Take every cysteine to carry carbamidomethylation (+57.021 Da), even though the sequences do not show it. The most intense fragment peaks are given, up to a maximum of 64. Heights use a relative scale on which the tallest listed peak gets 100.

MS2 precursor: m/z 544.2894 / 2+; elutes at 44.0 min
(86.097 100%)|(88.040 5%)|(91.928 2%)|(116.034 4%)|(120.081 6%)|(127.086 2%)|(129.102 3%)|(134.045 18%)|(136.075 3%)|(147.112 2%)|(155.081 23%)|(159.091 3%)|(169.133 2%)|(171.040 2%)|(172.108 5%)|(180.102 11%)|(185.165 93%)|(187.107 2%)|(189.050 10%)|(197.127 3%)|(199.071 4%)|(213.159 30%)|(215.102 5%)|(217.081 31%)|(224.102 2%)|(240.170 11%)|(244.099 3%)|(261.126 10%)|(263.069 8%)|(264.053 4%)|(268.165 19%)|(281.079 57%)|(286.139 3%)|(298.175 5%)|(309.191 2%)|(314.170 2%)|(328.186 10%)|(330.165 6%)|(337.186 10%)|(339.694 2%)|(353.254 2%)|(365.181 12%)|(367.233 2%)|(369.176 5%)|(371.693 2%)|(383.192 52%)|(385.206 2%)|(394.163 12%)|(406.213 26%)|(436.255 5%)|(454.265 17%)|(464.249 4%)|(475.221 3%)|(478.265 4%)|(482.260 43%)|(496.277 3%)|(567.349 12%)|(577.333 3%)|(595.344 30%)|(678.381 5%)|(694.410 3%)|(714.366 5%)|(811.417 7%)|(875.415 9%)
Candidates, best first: {"VLPGIDVLM[Oxidation]D": "good, 90%", "VLPGDIVLM[Oxidation]D": "speculative, 10%"}
Two adjacent residues could be the other way round.
Calculated monoisotopic mass: 1086.5631 Da | Source protein: Phosphoglycerate kinase (pgk, A3DBQ0) | Residues: 387-396
What each peak is for the first candidate:
86.097,imm(L/I)
88.040,imm(D)
116.034,y1-H2O
127.086,internal-PG-CO
134.045,y1
155.081,internal-PG
185.165,a2
187.107,internal-DV-CO
213.159,b2
215.102,internal-DV
217.081,y2-CH4SO
261.126,internal-LM[Oxidation]
263.069,y2-H2O
268.165,internal-LPG
281.079,y2
286.139,internal-GID
328.186,internal-IDV
330.165,y3-CH4SO
367.233,b4
383.192,internal-PGID
385.206,internal-GIDV
394.163,y3
475.221,y4-H2O
482.260,internal-PGIDV
567.349,a6
577.333,b6-H2O
595.344,b6
694.410,b7
714.366,y7-CH4SO
811.417,y8-CH4SO
875.415,y8

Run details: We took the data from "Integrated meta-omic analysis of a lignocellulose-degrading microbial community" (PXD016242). Cells separated from substrate by centrifugation, bead-beating lysis, SDS-PAGE with each lane cut into 16 slices, in-gel trypsin digestion, C18 desalting; nanoLC-MS/MS on Q Exactive, 90 min gradient, data-dependent top-10, label-free quantification. Experimental condition: organism: SEM1b microbial consortium (Ruminiclostridium thermocellum, Coprothermobacter proteolyticus, Methanothermobacter thermautotrophicus and others); material: cells from culture; medium: spruce cellulose medium; time: 18 h. The peptides come from proteins digested with trypsin. Instrument: Q Exactive, HCD.